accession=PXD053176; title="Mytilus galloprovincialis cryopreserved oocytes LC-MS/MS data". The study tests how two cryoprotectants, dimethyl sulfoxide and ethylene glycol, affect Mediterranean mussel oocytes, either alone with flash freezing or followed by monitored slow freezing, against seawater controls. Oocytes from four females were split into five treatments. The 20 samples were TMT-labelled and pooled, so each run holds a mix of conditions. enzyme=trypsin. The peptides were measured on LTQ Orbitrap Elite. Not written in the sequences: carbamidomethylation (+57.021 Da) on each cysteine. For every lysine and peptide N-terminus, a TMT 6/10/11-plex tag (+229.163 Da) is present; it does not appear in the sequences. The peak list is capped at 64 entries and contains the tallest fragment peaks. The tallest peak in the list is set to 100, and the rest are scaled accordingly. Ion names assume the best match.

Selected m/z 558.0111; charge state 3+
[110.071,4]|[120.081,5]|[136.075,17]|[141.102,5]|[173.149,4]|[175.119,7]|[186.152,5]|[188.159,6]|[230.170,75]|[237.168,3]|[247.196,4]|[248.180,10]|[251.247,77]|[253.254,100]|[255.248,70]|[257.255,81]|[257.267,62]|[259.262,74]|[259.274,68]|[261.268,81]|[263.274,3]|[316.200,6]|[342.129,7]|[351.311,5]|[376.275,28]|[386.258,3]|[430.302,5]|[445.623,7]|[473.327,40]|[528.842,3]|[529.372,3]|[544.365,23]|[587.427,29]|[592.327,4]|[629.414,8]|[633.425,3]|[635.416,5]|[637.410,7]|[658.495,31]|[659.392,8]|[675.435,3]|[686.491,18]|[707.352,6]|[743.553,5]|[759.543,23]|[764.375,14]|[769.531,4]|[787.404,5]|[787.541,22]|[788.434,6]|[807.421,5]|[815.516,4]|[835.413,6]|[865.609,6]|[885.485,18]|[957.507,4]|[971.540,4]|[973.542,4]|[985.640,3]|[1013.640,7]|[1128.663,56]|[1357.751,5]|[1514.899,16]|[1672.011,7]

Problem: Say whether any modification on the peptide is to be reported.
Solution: No.

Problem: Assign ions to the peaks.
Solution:
y1	376.275
y2	473.327
y2^2	237.168
y3	544.365
y4	659.392
y5	788.434
y6	885.485
b1	587.427
b2	686.491
b3	787.541
b5	1013.640
b6	1128.663
b3-H2O	769.531
a2	658.495
a3	759.543
a5	985.640
precursor	1672.011
internal-PED	342.129
whole tag	230.170

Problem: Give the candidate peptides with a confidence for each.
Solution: {"KVTPEDAPK": "high"}

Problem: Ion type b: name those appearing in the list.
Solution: b1, b2, b3, b5 and b6.

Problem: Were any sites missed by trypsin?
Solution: The enzyme failed to cut after K1, giving a count of 1.

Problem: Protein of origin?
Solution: Importin N-terminal domain-containing protein (MGAL_10B008018, A0A8B6EVV6), residues 709 to 717.

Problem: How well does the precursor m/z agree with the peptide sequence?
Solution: m/z calculated: 558.0131. Resulting error: -3.6 ppm.